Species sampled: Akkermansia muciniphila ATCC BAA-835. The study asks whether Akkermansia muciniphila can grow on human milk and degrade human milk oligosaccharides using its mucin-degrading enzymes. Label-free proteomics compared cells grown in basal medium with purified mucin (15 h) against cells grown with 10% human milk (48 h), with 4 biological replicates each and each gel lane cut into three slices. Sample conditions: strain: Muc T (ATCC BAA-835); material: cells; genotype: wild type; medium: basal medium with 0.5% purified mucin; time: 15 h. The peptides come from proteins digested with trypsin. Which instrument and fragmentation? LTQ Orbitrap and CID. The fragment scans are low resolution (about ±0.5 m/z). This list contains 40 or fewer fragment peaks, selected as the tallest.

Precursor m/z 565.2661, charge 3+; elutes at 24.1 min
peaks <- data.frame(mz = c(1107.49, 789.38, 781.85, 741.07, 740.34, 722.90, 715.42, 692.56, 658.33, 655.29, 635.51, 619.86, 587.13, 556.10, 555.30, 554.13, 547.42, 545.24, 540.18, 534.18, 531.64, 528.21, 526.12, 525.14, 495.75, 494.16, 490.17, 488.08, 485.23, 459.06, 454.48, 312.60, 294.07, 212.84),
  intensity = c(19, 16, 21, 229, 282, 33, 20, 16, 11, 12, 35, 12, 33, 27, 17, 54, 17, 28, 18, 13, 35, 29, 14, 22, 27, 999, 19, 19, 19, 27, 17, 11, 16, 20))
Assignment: SYHLVDYTGAPDAER (fairly high)
Modified residues: none
Formula: C74H108N20O26
Intensity explained: 6%
Backbone bonds with an ion: 1 of 14
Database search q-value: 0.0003
Protein: Pyruvate flavodoxin/ferredoxin oxidoreductase domain protein (Amuc_0799, B2UQ98)
Species: Akkermansia muciniphila
Residues whose order the peaks leave open: S1-A10, P11-R15
Assigned peaks: b10-H2O++ = 545.24; b10++ = 554.13; y5 = 587.13; b10 = 1107.49